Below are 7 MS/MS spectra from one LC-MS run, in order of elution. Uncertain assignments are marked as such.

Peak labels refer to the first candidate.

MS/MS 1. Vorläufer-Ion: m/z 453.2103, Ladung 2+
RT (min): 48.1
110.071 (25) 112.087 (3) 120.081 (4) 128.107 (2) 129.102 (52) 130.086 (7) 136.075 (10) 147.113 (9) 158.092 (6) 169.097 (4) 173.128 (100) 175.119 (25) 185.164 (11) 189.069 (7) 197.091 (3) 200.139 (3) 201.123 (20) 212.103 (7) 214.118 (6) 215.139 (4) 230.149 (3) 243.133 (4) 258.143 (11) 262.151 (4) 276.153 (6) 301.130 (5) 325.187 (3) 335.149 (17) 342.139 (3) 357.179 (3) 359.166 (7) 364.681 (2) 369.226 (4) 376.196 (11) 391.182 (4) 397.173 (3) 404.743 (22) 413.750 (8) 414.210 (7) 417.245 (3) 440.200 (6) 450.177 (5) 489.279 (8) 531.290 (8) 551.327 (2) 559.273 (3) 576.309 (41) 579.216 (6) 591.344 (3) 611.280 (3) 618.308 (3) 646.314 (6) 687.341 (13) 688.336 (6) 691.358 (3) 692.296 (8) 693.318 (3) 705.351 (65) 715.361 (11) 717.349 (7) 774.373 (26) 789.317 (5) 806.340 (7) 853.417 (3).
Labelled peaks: y1 (175.12), y2 (335.15), y3 (450.18), y4 (579.22), y5 (692.30), y6 (806.34), b2 (214.12), y1-NH3 (158.09), y6-NH3 (789.32), b2-NH3 (197.09), immonium R-NH3 (112.09)
Ranked matches:
1. VNLEDC(cam)R (90%)
PTMs: carbamidomethylation on C6
Calculated monoisotopic mass: 904.4073 Da
Error: -1.3 ppm
Measured neutral mass: 904.406 Da

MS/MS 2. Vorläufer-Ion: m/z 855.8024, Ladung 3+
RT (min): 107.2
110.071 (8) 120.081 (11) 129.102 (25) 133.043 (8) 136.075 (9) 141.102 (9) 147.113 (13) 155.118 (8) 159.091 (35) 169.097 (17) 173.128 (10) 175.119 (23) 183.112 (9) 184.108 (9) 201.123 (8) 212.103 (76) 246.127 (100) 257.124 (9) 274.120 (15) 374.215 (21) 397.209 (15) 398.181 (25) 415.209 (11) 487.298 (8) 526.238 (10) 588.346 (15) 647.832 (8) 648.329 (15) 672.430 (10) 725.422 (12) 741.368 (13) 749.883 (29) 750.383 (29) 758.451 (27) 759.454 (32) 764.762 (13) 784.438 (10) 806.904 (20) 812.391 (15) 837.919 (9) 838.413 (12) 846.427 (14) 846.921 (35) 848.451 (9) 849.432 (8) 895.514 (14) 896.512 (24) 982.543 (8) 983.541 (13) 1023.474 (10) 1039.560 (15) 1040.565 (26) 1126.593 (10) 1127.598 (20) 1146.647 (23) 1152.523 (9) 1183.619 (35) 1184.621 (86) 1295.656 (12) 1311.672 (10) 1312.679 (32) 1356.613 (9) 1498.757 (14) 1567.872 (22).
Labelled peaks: y1 (147.11), y6 (672.43), y14 (1567.87), y14²⁺ (784.44), y21²⁺ (1146.65), y21³⁺ (764.76), b2 (274.12), y1-H2O (129.10), y16-NH3²⁺ (896.51), a1 (133.04), a2 (246.13)
Ranked matches:
1. C(cam)IPALDSLKPANEDQKIGIEIIK (60%)
2. anything else (40%)
Measured neutral mass: 2564.385 Da

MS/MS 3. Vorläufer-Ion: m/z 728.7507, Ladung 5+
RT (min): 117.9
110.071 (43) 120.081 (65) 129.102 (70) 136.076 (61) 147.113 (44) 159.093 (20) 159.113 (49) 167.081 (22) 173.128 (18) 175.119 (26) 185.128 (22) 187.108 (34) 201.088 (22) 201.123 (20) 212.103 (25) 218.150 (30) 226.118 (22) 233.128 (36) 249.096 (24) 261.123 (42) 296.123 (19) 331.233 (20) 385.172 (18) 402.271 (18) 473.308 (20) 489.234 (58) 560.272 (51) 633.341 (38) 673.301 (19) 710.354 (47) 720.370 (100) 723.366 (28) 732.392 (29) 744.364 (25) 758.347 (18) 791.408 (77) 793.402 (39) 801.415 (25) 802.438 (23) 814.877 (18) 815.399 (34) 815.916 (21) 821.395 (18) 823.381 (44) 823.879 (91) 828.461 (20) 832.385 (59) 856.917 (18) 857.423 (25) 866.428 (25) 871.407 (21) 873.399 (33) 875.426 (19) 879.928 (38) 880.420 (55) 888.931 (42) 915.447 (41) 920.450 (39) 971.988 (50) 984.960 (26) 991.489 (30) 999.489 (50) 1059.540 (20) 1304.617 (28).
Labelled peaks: y1 (147.11), y2 (218.15), y3 (331.23), y4 (402.27), y5 (473.31), y6 (633.34), y7 (720.37), y8 (791.41), y9 (920.45), y10 (991.49), y13 (1304.62), b14²⁺ (832.39), b15²⁺ (888.93), y1-H2O (129.10), y2-NH3 (201.12), b2-NH3 (249.10), b11-NH3²⁺ (673.30), b14-H2O²⁺ (823.38), b14-NH3²⁺ (823.88), b15-H2O²⁺ (879.93), b15-NH3²⁺ (880.42), internal-AL (185.13), internal-EA (201.09), internal-PY-CO (233.13), internal-PY (261.12), internal-APSE (385.17), internal-PYLD (489.23), internal-PYLDA (560.27), immonium H (110.07), immonium Y (136.08)
Ranked matches:
1. QHNDEC(cam)KHLLSLMGIPYLDAPSEAEASC(cam)AALAK (90%)
PTMs: carbamidomethylation on C6 and carbamidomethylation on C28
Calculated monoisotopic mass: 3638.7167 Da
Error: +0.1 ppm
Measured neutral mass: 3638.717 Da

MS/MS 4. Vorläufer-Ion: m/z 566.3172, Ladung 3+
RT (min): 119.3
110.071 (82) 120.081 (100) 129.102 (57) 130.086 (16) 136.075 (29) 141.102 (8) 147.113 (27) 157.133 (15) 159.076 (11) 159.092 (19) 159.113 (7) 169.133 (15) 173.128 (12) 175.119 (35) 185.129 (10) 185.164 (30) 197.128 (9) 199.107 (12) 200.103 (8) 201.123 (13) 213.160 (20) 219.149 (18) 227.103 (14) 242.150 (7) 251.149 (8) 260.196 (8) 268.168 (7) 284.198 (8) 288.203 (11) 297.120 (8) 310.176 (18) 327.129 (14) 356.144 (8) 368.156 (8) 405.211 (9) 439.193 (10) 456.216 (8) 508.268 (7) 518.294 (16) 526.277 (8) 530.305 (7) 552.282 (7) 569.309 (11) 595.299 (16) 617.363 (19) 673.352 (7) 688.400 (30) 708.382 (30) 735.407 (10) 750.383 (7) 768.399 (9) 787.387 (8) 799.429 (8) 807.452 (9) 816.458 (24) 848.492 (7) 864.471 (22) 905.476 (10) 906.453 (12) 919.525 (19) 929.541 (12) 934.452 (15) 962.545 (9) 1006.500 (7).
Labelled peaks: y1 (175.12), y3 (405.21), y4 (518.29), y5 (617.36), y6 (688.40), y7 (816.46), y8 (929.54), b5 (456.22), b6 (569.31), b8 (768.40), y7-NH3 (799.43), b3-NH3 (297.12), b4-NH3 (368.16), b5-NH3 (439.19), b6-NH3 (552.28), b8-H2O (750.38), b9-NH3 (864.47), internal-AVL (284.20)
Ranked matches:
1. QGQAALAQLQAVLTER (99%)
PTMs: none
Calculated monoisotopic mass: 1695.9268 Da
Error: +1.8 ppm
Measured neutral mass: 1695.930 Da

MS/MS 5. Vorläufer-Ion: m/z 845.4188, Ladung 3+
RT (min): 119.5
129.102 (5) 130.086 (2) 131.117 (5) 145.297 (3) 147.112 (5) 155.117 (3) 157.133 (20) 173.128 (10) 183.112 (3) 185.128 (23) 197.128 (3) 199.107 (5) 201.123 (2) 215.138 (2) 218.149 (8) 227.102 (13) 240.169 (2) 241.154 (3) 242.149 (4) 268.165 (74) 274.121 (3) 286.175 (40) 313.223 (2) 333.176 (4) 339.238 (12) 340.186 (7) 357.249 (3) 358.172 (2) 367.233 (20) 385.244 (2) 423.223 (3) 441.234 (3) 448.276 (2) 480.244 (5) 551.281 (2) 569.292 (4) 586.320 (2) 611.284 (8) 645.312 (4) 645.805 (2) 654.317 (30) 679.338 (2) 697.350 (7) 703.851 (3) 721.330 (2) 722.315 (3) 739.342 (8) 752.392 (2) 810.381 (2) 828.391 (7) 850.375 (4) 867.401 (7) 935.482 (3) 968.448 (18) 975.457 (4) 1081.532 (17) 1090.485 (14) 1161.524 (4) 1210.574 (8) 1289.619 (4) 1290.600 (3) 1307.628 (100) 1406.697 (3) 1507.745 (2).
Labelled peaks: y1 (147.11), y4 (448.28), y8 (935.48), b2 (274.12), y1-H2O (129.10), y1-NH3 (130.09)
Ranked matches:
1. LC(cam)EEEAVIADKNNIENLMSTLK (60%)
2. anything else (40%)
Measured neutral mass: 2533.235 Da

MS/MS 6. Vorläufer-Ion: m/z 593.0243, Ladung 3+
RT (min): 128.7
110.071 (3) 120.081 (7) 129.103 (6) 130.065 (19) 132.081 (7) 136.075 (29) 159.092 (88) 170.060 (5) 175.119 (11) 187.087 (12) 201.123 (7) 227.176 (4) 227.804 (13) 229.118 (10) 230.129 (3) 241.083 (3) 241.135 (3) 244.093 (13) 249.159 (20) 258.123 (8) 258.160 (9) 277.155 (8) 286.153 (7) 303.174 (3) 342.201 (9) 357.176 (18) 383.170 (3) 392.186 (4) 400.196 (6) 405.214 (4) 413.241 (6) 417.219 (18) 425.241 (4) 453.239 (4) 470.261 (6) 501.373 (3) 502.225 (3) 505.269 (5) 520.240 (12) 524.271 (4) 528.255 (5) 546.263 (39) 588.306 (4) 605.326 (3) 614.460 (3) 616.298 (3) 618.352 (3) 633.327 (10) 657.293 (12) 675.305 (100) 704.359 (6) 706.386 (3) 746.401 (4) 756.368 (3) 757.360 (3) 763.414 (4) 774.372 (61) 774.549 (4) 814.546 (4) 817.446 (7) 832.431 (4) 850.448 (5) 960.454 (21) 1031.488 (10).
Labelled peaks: y4 (501.37), y5 (614.46), y7 (814.55), b3 (244.09), b4 (357.18), b7 (706.39), b8 (763.41), b9 (850.45), y1-H2O (129.10), b9-H2O (832.43), immonium H (110.07)
Ranked matches:
1. DGALHVIGSLAEILLKK (90%)
PTMs: none
Calculated monoisotopic mass: 1776.0509 Da
Error: +0.1 ppm
Measured neutral mass: 1776.051 Da
Another precursor seems to contribute: YLQDLLAWVEENQR (3+), giving y1 (175.12), b2 (277.16), b3 (405.21), y3 (417.22), b4 (520.24), y4 (546.26), b5 (633.33), y5 (675.31), y6 (774.37), b7 (817.45), y7 (960.45), y8 (1031.49)

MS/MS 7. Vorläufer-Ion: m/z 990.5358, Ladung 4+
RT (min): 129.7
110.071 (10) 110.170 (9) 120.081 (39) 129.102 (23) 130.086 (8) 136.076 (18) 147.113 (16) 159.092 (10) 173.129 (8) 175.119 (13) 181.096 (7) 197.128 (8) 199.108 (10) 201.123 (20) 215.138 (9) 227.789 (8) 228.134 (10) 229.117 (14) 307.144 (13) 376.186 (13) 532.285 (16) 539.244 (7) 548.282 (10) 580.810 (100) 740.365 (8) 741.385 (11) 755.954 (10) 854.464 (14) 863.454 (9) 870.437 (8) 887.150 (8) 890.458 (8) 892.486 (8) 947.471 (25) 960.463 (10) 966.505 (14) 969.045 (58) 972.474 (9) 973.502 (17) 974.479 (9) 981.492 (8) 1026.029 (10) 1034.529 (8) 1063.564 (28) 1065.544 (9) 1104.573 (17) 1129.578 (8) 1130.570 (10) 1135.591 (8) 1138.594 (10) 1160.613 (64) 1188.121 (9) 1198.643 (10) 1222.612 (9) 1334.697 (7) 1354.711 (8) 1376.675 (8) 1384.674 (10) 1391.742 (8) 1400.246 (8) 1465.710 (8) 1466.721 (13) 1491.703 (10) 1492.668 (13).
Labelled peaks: y1 (147.11), y2 (307.14), y5 (548.28), y9 (966.51), y10 (1063.56), y10²⁺ (532.29), y11 (1160.61), y11²⁺ (580.81), b12 (1384.67), b20²⁺ (1138.59), b21²⁺ (1188.12), b25²⁺ (1400.25), y1-H2O (129.10), y1-NH3 (130.09), b5-H2O (539.24), b13-H2O²⁺ (740.37), b20-H2O²⁺ (1129.58), b24-H2O²⁺ (1334.70), b25-NH3²⁺ (1391.74), a2 (215.14), internal-SL-CO (173.13), internal-PT-H2O (181.10), internal-VP (197.13), internal-PT (199.11), internal-SL (201.12), internal-EV (229.12), immonium H (110.07), immonium F (120.08)
Ranked matches:
1. ELENALEKNEVDLVVHSLKDVPTILPPGFTIGAIC(cam)K (90%)
PTMs: carbamidomethylation on C35
Calculated monoisotopic mass: 3958.1125 Da
Error: +0.4 ppm
Measured neutral mass: 3958.114 Da

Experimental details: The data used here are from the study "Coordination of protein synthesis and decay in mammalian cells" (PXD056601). The sample was taken from Mus musculus. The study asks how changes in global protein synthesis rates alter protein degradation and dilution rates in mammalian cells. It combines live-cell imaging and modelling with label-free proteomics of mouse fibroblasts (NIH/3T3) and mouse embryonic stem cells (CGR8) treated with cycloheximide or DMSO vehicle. Protease: trypsin. Fragmentation by HCD; spectra measured on Orbitrap Exploris 480.